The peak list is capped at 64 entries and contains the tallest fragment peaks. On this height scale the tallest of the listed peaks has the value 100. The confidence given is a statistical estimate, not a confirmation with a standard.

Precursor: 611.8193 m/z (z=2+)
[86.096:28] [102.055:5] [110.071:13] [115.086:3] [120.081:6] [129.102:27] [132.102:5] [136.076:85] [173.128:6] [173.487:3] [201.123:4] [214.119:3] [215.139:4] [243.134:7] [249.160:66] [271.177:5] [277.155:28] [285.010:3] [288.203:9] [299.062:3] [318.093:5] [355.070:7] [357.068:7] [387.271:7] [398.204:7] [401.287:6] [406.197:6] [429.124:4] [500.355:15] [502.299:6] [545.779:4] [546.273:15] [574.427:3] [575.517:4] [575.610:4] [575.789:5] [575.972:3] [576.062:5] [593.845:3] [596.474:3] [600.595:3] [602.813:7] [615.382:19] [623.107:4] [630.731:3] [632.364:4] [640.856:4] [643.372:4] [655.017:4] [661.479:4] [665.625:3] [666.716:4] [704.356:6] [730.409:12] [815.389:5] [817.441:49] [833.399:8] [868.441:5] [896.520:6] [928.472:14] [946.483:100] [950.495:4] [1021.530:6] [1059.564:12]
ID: YLESDDVLRL
Estimated confidence: almost certain
PTMs: none
Monoisotopic mass: 1221.6241 Da
Error: -0.1 ppm
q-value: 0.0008
Organism: Homo sapiens
Residues whose order the peaks leave open: none
Assigned peaks: 86.096 Imm-L/I, 102.055 Imm-E, 132.102 y1, 136.076 Imm-Y, 215.139 internal LE-28, 243.134 internal LE, 249.160 a2, 271.177 y2-17, 277.155 b2, 288.203 y2, 318.093 internal SDD, 401.287 y3, 406.197 b3, 500.355 y4, 546.273 b9^2+, 602.813 prec-18^2+, 615.382 y5, 730.409 y6, 817.441 y7, 928.472 y8-18, 946.483 y8, 1059.564 y9

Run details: The biological material was derived from Homo sapiens. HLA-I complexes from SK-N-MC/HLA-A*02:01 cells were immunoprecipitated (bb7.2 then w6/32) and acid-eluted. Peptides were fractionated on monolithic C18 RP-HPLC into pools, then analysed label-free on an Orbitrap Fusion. Sample details: run type: fraction series; strain: SK-N-MC expressing HLA-A*02:01; material: cells; health: Ewing sarcoma; treatment: interferon gamma; dose: 100 IU/mL; time: 24 h; extract: HLA class I peptides (bb7.2 immunoprecipitation); fraction: 6. The peptides under study were measured in the absence of a protease digestion step. Acquisition details: instrument Orbitrap Fusion, fragmentation HCD.